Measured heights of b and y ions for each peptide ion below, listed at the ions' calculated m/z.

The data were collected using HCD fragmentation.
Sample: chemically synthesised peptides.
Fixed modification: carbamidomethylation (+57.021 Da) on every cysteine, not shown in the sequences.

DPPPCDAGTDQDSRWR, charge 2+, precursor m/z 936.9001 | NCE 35
175.119 7 y1+
213.087 4 b2+
310.140 3 b3+
361.198 4 y2+
517.299 1 y3+
567.223 9 b5+
596.279 18 y10++
604.331 19 y4+
653.792 1 y11++
682.250 1 b6+
719.358 1 y5+
733.807 2 y12++
782.334 22 y13++
830.860 53 y14++
847.417 11 y6+
849.844 1 b15++
879.387 100 y15++
911.356 7 b9+
962.444 1 y7+
1120.513 1 y9+
1154.442 4 b11+
1191.550 6 y10+
1306.577 1 y11+
1563.661 3 y13+
1660.713 1 y14+

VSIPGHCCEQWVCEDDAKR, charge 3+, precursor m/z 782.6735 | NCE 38
175.119 69 y1+
187.108 24 b2+
303.214 6 y2+
374.251 59 y3+
447.193 10 y7++
489.278 44 y4+
604.305 28 y5+
733.348 31 y6+
893.378 100 y7+
946.877 6 y14++
992.447 49 y8+
1023.914 6 y16++
1040.429 6 b9+
1168.487 14 b10+
1178.526 27 y9+
1306.584 6 y10+
1595.658 6 y12+

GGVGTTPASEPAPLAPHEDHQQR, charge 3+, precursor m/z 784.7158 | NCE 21
271.140 2 b4+
372.188 3 b5+
473.235 13 b6+
523.742 2 y8++
568.295 2 y4+
641.325 2 b8+
664.329 2 y11++
748.374 15 y13++
812.895 3 y14++
856.411 7 y15++
857.400 5 b10+
891.930 3 y16++
892.926 1 b19++
940.456 100 y17++
990.980 14 y18++
1041.504 3 y19++
1046.476 1 y8+
1070.014 3 y20++
1089.514 2 b22++

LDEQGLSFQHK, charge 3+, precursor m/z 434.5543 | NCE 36
147.113 24 y1+
229.118 25 b2+
284.172 100 y2+
323.669 12 y5++
358.161 7 b3+
412.230 15 y3+
543.241 6 b5+
559.299 30 y4+
646.331 78 y5+
759.415 17 y6+
816.436 40 y7+

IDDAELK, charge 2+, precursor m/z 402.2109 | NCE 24
147.113 3 y1+
229.118 13 b2+
260.197 12 y2+
288.155 1 y5++
344.145 2 b3+
345.669 1 y6++
389.239 2 y3+
415.182 1 b4+
460.277 8 y4+
544.225 3 b5+
575.304 37 y5+
657.309 1 b6+
690.330 100 y6+

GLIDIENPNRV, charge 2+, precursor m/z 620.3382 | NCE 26
171.113 19 b2+
274.187 2 y2+
284.197 13 b3+
364.688 1 y6++
388.230 2 y3+
399.224 33 b4+
421.230 3 y7++
485.283 45 y4+
512.308 11 b5+
535.285 12 y9++
561.799 5 b10++
599.326 43 y5+
641.350 7 b6+
728.369 74 y6+
755.393 5 b7+
841.453 33 y7+
956.480 100 y8+
1069.564 20 y9+

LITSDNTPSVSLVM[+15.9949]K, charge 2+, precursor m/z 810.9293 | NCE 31
147.113 6 y1+
227.175 63 b2+
294.148 35 y2+
328.223 16 b3+
393.217 22 y3+
415.255 1 b4+
438.747 5 y8++
489.270 1 y9++
506.301 11 y4+
546.292 1 y10++
593.333 38 y5+
644.325 4 b6+
647.321 1 y12++
692.401 7 y6+
697.845 1 y13++
745.373 8 b7+
754.387 1 y14++
779.433 7 y7+
876.486 100 y8+
977.534 14 y9+
1091.577 12 y10+
1115.558 1 b11+
1206.604 9 y11+
1293.635 13 y12+
1394.683 21 y13+

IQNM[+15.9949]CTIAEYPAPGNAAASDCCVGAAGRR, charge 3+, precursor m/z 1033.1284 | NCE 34
175.119 11 y1+
242.150 3 b2+
294.172 2 y6++
356.193 1 b3+
423.722 2 y8++
503.228 2 b4+
503.737 15 y9++
561.251 2 y10++
604.767 7 y11++
640.285 7 y12++
675.804 7 y13++
711.322 6 y14++
768.344 3 y15++
796.854 2 y16++
845.381 53 y17++
880.899 8 y18++
929.426 100 y19++
1006.467 22 y9+
1010.957 46 y20++
1075.479 24 y21++
1110.997 28 y22++

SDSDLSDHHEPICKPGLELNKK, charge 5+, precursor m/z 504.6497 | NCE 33
147.113 24 y1+
203.066 100 b2+
251.671 4 y4++
275.208 8 y2+
290.098 4 b3+
316.192 2 y5++
389.251 13 y3+
405.125 9 b4+
449.771 43 y8++
466.271 22 y12+++
502.335 14 y4+
513.819 9 y9++
518.209 3 b5+
554.971 7 y14+++
593.834 24 y10++
600.658 15 y15+++
610.744 4 b11++
631.377 12 y5+
639.000 9 y16+++
650.376 5 y11++
668.011 52 y17+++
698.903 51 y12++
705.705 34 y18+++
744.048 17 y19+++
763.424 5 y13++
773.058 3 y20+++
801.483 12 y7+
831.953 8 y14++
898.536 75 y8+
1026.631 4 y9+
1186.661 5 y10+

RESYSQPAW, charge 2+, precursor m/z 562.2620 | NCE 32
205.097 22 y1+
276.134 9 y2+
286.151 1 b2+
312.143 2 b5++
373.183 25 b3+
373.187 25 y3+
376.172 2 b6++
424.698 2 b7++
536.246 12 b4+
623.278 11 b5+
751.337 100 b6+
751.341 100 y6+
848.390 2 b7+
919.427 32 b8+

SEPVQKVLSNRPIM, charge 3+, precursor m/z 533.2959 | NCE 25
150.058 6 y1+
217.082 24 b2+
314.135 1 b3+
360.195 1 y3+
384.716 1 b7++
415.731 1 y7++
441.258 1 b8++
529.313 1 y9++
593.342 7 y10++
630.339 2 y5+
642.876 6 y11++
669.357 1 b6+
691.403 100 y12++
717.371 8 y6+
724.915 1 b13++
768.425 2 b7+
830.455 5 y7+
929.524 2 y8+
1057.619 1 y9+

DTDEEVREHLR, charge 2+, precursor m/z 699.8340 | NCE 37
175.119 100 y1+
217.082 22 b2+
288.203 17 y2+
332.109 14 b3+
355.706 4 y5++
405.241 46 y6++
425.262 37 y3+
461.151 10 b4+
469.762 20 y7++
534.283 96 y8++
554.305 29 y4+
556.236 6 b9++
590.194 8 b5+
591.797 9 y9++
642.321 90 y10++
710.406 2 y5+
845.364 10 b7+
974.406 17 b8+
1111.465 19 b9+
1224.549 9 b10+